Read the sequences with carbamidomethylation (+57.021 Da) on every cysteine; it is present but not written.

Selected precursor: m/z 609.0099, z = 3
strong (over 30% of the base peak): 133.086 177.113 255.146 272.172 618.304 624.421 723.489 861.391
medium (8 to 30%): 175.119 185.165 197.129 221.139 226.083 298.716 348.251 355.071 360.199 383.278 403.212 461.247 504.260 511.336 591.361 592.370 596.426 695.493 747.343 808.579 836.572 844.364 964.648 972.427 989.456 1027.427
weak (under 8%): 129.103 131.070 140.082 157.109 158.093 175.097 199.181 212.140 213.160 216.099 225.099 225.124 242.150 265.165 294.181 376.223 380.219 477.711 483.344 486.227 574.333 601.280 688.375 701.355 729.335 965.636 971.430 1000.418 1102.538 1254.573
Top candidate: LLRQIVIQNENTMPR (99%)
Intensity explained: 59%
Backbone bonds with an ion: 12 of 14
Residues the ladder does not order: L1-R3
Annotation:
- 157.109: y1-H2O+
- 158.093: y1-NH3+
- 175.119: y1+
- 185.165: internal-IV-CO
- 199.181: a2+
- 213.160: internal-IV
- 216.099: internal-NT
- 242.150: internal-QI
- 255.146: y2-NH3+
- 272.172: y2+
- 383.278: b3+
- 403.212: y3+
- 483.344: a4+
- 486.227: y8-H2O++
- 504.260: y4+
- 511.336: b4+
- 596.426: a5+
- 601.280: y5-NH3+
- 618.304: y5+
- 624.421: b5+
- 695.493: a6+
- 723.489: b6+
- 729.335: y6-H2O+
- 747.343: y6+
- 808.579: a7+
- 836.572: b7+
- 844.364: y7-NH3+
- 861.391: y7+
- 971.430: y8-H2O+
- 972.427: y8-NH3+
- 989.456: y8+
- 1102.538: y9+

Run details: The sample comes from Homo sapiens. The proteins had been digested by trypsin. Fragmentation = HCD.